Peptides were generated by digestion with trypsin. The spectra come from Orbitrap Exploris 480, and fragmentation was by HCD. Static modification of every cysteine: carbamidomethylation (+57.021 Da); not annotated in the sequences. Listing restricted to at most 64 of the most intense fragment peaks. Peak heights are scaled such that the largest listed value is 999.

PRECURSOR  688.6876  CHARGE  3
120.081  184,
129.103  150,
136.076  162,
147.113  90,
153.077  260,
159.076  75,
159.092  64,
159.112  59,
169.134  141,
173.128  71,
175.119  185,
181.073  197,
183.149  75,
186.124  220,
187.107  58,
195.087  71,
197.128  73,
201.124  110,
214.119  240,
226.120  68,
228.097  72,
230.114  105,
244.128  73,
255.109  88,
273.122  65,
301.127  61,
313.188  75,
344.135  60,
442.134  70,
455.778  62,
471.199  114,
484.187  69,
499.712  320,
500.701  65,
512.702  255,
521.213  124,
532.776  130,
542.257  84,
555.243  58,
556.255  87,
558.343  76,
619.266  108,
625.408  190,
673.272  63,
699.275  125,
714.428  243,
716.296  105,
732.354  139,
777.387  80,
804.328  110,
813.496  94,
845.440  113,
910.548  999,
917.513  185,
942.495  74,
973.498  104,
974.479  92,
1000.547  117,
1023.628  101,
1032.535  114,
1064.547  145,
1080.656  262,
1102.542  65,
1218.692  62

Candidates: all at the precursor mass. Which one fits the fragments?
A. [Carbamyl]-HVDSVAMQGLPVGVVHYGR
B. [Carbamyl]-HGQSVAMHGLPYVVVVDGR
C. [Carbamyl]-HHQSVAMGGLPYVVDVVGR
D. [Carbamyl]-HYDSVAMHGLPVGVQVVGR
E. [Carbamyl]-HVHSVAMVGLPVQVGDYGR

(D)
Matched b and y ions by option: 3 for A, 3 for B, 3 for C, 12 for D and 3 for E.

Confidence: probable, 90%
Labelled peaks:
175.119 y1
714.428 y7
813.496 y8
910.548 y9
455.778 y9^2+
1023.628 y10
1080.656 y11
942.495 y18^2+
181.073 b1
344.135 b2
716.296 b6
521.213 b9^2+
153.077 a1
1032.535 p^2+
136.076 immonium Y